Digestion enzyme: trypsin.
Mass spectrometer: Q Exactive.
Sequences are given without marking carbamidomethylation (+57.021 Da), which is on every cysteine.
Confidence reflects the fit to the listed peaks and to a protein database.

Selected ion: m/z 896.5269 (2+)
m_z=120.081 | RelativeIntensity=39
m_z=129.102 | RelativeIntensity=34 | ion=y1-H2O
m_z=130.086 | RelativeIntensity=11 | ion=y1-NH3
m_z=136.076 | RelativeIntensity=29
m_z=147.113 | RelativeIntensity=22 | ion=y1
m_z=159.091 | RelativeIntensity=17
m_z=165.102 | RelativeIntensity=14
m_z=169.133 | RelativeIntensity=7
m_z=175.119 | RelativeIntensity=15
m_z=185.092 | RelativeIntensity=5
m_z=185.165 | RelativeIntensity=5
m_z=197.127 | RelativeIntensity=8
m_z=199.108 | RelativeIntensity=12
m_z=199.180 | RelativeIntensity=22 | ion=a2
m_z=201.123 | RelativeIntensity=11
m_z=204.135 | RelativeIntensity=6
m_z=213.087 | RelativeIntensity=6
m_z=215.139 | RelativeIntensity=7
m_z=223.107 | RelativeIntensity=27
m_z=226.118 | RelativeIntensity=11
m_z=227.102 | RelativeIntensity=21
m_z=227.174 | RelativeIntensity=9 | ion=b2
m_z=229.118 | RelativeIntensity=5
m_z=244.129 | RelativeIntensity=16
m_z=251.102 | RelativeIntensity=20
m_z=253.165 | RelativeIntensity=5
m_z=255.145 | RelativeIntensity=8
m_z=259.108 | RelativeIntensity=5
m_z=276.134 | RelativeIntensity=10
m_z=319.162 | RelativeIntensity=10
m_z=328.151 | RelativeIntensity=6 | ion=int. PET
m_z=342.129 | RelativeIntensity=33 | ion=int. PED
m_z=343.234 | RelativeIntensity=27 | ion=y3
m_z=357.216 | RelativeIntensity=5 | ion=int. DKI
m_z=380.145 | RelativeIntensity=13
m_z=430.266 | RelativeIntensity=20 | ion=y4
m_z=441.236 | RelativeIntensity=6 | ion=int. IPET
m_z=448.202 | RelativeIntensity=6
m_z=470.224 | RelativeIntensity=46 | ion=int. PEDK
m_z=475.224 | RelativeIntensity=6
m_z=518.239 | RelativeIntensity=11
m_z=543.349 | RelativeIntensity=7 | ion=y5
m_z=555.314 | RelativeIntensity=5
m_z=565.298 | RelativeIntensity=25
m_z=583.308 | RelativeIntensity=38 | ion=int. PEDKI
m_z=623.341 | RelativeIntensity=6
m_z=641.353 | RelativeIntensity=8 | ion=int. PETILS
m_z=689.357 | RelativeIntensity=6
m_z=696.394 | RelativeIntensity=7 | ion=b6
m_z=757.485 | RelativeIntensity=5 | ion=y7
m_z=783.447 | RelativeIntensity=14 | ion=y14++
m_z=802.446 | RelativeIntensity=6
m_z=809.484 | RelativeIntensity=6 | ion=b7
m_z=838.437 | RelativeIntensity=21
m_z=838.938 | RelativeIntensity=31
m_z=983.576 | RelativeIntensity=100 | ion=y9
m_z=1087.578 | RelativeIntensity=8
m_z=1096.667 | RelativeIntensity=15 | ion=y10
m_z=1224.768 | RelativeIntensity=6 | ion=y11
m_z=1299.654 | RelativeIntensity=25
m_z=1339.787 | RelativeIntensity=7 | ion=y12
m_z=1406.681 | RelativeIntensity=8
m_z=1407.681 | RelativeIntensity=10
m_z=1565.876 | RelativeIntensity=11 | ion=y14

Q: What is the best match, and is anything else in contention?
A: LLPEDKIPETILSPVK, high

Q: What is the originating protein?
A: Metalloprotease TldD/E C-terminal domain-containing protein (TDE_2405, Q73JL3), residues 121 to 136.

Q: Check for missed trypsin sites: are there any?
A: Count: 1. Location: after K6.

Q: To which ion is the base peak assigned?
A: Ion y9 is the peak at m/z 983.576: the last 9 residues (PETILSPVK), charge 1+.

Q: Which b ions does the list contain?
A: b2, b6 and b7.